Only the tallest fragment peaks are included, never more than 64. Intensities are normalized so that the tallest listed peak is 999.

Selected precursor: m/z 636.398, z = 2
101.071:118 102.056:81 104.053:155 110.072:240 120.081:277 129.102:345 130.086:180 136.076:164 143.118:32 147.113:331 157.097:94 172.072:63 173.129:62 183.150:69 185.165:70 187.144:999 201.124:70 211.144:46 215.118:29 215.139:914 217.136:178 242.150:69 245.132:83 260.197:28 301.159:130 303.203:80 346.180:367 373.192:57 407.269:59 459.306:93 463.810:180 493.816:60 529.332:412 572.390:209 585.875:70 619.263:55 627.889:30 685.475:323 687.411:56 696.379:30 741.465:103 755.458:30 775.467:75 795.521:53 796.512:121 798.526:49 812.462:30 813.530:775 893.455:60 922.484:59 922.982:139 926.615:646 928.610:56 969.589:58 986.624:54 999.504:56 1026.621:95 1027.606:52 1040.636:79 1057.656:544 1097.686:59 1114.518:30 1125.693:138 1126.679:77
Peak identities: y1 at 147.113 | y3 at 303.203 | y4 at 459.306 | y5 at 572.390 | y6 at 685.475 | y7 at 813.530 | y7^2+ at 407.269 | y8 at 926.615 | y8^2+ at 463.810 | y9 at 1057.656 | y9^2+ at 529.332 | y10^2+ at 585.875 | b2 at 215.139 | b3 at 346.180 | b8 at 969.589 | b9 at 1026.621 | y1-H2O at 129.102 | y1-NH3 at 130.086 | y7-NH3 at 796.512 | y9-NH3 at 1040.636 | a2 at 187.144 | prec-NH3^2+ at 627.889 | int. GV at 157.097 | int. LM-CO at 217.136 | int. IQ at 242.150 | int. LM at 245.132 | int. MIQ at 373.192 | imm. Q at 101.071 | imm. M at 104.053
Ranking:
1. TLMIQLLRGVK (99%)
Modified residues: none
Formula: C57H106N16O14S
Measured neutral mass: 1270.781 Da

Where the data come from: The analysed material came from Homo sapiens. Sample details: strain: U2OS; treatment: untreated; time: 0 h; extract: His10-SUMO-2 conjugate purification (denaturing). Proteolysis was carried out with trypsin. Fragmentation: HCD.